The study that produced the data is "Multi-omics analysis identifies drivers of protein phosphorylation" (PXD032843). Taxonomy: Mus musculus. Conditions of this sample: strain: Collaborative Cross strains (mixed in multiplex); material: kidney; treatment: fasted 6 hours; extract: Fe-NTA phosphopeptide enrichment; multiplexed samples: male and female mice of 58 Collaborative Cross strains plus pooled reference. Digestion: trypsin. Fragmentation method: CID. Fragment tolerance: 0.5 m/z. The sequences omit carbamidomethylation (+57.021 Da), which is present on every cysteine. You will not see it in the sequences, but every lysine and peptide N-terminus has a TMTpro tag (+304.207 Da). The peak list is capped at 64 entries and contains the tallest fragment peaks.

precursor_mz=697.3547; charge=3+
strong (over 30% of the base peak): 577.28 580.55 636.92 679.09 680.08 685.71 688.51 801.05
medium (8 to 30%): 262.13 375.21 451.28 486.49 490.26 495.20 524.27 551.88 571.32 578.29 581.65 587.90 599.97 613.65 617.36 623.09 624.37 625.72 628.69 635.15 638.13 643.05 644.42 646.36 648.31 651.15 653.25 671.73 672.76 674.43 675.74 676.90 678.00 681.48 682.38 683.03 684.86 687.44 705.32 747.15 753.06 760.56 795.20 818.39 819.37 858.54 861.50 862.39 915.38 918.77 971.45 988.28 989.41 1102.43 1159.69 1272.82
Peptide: GS(ph)LDTMLGLLQSDLSR
Probability correct: 0.70
Lower-ranked matches: GSLDT(ph)MLGLLQSDLSR, 0.25
Localization is not certain.
Observed mass: 2089.042 Da
Peak assignments (best match):
262.13 y2
375.21 y3
490.26 y4
577.28 y5
705.32 y6
818.39 y7
1102.43 b7
580.55 b8(2+)
636.92 b9(2+)
801.05 b12(2+)
858.54 b13(2+)
571.32 b8-18(2+)
587.90 b9-98(2+)
644.42 b10-98(2+)
495.20 y9(2+) or b6(2+)
971.45 b6-18 or y9-17
578.29 y5 13C
819.37 y7 13C